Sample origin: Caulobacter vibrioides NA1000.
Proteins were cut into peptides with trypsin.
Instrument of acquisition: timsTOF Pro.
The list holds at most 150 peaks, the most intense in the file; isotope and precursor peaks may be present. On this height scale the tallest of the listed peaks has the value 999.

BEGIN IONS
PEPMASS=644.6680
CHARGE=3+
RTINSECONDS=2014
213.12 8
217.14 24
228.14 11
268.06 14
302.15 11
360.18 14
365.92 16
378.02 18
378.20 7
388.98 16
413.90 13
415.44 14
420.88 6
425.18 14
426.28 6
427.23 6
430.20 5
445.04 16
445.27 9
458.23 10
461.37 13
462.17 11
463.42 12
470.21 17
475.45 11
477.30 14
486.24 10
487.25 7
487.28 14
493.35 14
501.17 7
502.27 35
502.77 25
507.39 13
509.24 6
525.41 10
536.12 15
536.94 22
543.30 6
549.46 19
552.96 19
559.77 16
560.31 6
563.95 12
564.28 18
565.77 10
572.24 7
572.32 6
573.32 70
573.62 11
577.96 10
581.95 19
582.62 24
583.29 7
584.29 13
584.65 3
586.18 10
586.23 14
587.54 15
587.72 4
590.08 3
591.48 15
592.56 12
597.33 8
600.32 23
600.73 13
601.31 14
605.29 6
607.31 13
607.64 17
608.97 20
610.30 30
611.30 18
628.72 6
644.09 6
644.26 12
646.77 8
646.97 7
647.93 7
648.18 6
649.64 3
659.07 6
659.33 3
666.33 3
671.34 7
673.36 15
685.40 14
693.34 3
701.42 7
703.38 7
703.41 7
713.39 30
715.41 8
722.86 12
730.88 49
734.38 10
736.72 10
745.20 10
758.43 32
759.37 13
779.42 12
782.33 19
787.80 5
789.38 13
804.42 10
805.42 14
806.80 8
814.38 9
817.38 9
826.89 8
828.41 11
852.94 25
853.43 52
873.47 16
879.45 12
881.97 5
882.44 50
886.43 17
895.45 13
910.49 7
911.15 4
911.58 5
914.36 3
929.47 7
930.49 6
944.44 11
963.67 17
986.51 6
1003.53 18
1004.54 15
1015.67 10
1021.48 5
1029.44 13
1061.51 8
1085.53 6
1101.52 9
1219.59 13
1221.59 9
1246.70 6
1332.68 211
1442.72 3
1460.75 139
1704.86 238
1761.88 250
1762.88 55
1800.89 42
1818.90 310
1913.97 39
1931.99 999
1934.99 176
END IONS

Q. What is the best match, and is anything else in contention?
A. {"IGGPFQLTDMNGKPVTEK": 0.99}

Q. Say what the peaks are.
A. 228.14 = b3, 302.15 = int GPF, 360.18 = y3-NH3, 458.23 = int QLTD, 462.17 = int TDMN, 502.27 = y9(2+), 502.77 = y9(2+)+i, 559.77 = y10(2+), 572.32 = a6, 573.32 = y5, 583.29 = b6-NH3, 600.32 = b6, 610.30 = y11(2+), 671.34 = b13-H2O(2+), 701.42 = y6, 713.39 = b7, 730.88 = y13(2+), 758.43 = y7, 804.42 = y14(2+), 852.94 = y15(2+), 929.47 = b9, 986.51 = y9-NH3, 1003.53 = y9, 1004.54 = y9+i, 1101.52 = y10-NH3, 1219.59 = y11, 1332.68 = y12, 1442.72 = y13-H2O, 1460.75 = y13, 1704.86 = y15, 1761.88 = y16, 1762.88 = y16+i, 1800.89 = y17-H2O, 1818.90 = y17, 1931.99 = p

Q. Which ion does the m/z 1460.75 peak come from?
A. The peak at m/z 1460.75 is assigned to y13, which represents the last 13 residues (QLTDMNGKPVTEK), charge 1+.